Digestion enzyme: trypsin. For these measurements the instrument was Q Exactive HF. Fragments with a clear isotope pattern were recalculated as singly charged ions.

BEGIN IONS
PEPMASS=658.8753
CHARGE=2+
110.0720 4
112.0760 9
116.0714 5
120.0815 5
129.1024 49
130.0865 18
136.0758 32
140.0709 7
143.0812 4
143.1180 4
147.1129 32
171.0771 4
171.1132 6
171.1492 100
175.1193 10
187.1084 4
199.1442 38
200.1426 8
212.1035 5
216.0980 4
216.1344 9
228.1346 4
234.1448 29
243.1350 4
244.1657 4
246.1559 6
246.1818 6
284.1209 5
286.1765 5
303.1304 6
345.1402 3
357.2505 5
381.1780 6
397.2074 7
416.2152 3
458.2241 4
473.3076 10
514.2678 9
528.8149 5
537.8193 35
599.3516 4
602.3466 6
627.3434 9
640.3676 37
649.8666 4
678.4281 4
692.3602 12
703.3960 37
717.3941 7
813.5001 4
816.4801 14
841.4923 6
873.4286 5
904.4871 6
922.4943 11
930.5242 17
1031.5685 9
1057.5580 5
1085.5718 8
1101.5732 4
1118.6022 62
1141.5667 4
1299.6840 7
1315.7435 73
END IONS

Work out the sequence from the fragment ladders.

The precursor ion (m/z 658.8753, charge 2+) has a neutral mass of 1315.736 Da.

y series | from C-terminus | start H2O + H+ (19.018):
y1 147.1129: +128.0951 = K
y2 246.1818: +99.0689 = V
y4 473.3076: +227.1258 = possibly A + R, or L/I + N, or Q + V (order not shown)
y5 602.3466: +129.0390 = E
y6 703.3960: +101.0494 = T
y7 816.4801: +113.0841 = L/I
y8 930.5242: +114.0441 = N
y9 1031.5685: +101.0443 = T
y10 1118.6022: +87.0337 = S
Remainder from the last y ion to MH+: 198.14 = tentatively V + V

With a proton (1.007) as the starting point, the b ladder from the N-terminus reads:
b2 199.1442: +198.1369 = tentatively V + V
b3 286.1765: +87.0323 = S

So far the sequence reads <198.1369>STNLTE<227.1258>VK, with masses in place of the unread parts. Read L as L or I.

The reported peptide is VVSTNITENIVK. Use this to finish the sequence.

- VV: calculated 198.137, observed 198.1369
- NI: calculated 227.127, observed 227.1258
Total: 1315.735 Da calculated, 1315.736 Da from the precursor.

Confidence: confident, 99%
Interpreted peaks: 129.1024: y1-H2O; 130.0865: y1-NH3; 147.1129: y1; 171.1492: a2; 187.1084: int VS; 199.1442: b2; 216.0980: int TN; 228.1346: int NI; 246.1818: y2; 286.1765: b3; 303.1304: int STN; 345.1402: int TEN; 416.2152: int STNI; 458.2241: int NITE; 473.3076: y4; 602.3466: y5; 649.8666: p-H2O 2+; 703.3960: y6; 816.4801: y7; 930.5242: y8; 1031.5685: y9; 1101.5732: y10-NH3; 1118.6022: y10